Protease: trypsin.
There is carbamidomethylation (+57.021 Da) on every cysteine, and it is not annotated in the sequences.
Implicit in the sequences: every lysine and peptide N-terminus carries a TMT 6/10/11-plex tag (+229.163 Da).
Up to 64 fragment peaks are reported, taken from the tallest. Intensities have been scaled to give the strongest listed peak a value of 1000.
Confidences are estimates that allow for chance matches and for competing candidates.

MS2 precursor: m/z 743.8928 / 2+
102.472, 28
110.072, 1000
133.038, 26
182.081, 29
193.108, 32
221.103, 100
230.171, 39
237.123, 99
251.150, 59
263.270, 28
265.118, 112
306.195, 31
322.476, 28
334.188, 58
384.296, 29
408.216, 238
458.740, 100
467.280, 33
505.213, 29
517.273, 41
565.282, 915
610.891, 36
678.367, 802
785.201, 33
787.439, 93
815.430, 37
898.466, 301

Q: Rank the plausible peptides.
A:
* YGDLHTYLLY: fairly high

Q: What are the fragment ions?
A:
110.072,Imm-H
182.081,y1
230.171,cleaved tag
237.123,int(TY-CO)
251.150,int(LH)
265.118,int(TY)
408.216,b5^2
458.740,b6^2
565.282,b3
678.367,b4
815.430,b5
898.466,b6-H2O